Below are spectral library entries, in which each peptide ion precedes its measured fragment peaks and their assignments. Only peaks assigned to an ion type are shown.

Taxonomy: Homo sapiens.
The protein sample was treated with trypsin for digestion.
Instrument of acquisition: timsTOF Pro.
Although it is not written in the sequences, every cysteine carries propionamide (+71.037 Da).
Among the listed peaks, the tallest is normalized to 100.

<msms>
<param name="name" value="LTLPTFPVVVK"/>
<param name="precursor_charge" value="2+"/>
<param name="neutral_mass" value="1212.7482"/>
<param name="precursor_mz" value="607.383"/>
<productMz>296.200 310.214 345.250 346.178 407.268 425.276 443.774 500.320 541.369 542.299 641.369 688.439 789.489 886.539 999.628</productMz>
<height>6 13 4 7 4 6 54 8 49 9 23 25 24 100 21</height>
<ann>"int PVV" "b3-H2O" "y3" "int PTF" "b4-H2O" "b4" "y8^2" "y9^2" "y5" "int PTFPV" "int PTFPVV" "y6" "y7" "y8" "y9"</ann>
</msms>
Chance of being right: 99%

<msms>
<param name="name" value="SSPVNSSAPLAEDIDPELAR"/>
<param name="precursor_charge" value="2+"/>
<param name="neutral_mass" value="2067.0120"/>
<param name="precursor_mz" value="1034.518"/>
<productMz>359.242 468.201 485.235 554.253 572.268 585.332 659.301 661.335 700.364 712.327 730.338 813.448 849.420 928.463 940.472 947.484 1025.520 1026.002 1140.539 1338.684 1409.727</productMz>
<height>13 17 46 12 36 39 17 9 57 81 100 14 13 33 25 17 9 20 20 96 42</height>
<ann>"y3" "b5-NH3" "b5" "b6-H2O" "b6" "y5" "b7" "y12-NH3^2" "y6" "b8-H2O" "b8" "y7" "y16^2" "y8" "b10" "y18^2" "prec-H2O^2" "prec-NH3^2" "b12" "y12" "y13"</ann>
</msms>
Chance of being right: 99%

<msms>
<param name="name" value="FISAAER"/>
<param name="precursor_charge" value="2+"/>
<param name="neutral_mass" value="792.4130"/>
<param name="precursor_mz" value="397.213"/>
<productMz>233.167 287.140 304.164 358.173 359.157 375.198 429.212 446.238 515.260 516.247 533.269 628.344 646.352</productMz>
<height>3 1 3 4 1 3 1 8 4 6 100 3 15</height>
<ann>"a2" "y2-NH3" "y2" "y3-NH3" "int SAAE" "y3" "y4-NH3" "y4" "y5-H2O" "y5-NH3" "y5" "y6-H2O" "y6"</ann>
</msms>
Chance of being right: 99%